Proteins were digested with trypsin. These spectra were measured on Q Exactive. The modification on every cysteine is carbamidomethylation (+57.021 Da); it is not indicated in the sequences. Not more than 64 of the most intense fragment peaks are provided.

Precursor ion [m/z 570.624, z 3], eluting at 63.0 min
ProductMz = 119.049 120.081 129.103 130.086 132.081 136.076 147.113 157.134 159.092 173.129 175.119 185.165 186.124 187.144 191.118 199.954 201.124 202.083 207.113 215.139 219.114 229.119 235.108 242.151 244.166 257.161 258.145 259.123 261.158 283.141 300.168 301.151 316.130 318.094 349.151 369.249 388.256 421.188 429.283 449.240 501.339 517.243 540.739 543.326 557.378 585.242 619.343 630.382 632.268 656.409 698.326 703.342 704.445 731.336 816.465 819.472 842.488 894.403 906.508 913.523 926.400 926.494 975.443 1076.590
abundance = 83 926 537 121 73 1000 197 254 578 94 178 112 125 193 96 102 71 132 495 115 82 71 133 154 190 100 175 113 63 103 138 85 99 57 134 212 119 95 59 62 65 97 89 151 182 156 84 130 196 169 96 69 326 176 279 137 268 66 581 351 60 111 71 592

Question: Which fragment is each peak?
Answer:
  147.113 y1 +K
  388.256 y3 +LQ
  501.339 y4 +I
  630.382 y5 +E
  816.465 y6 +W
  517.243 b4
  259.123 b4 2+
  632.268 b5 +D
  731.336 b6 +V
  894.403 b7 +Y
  540.739 b8 2+ +W
  129.103 y1-H2O
  130.086 y1-NH3
  257.161 y2-H2O
  258.145 y2-NH3
  703.342 a6
  318.094 int SDD
  136.076 imm. Y
  159.092 imm. W

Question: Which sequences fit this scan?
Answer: KWSDDVYWEILQK
P(correct): 99%
Could also be: none
Likely interfering peptide: IAFSNVYAWLNGKPK, 3+, precursor 569.98. Ions: y2 244.166, y4 429.283, y5 543.326, y6 656.409, y7 842.488, y8 913.523, y9 1076.590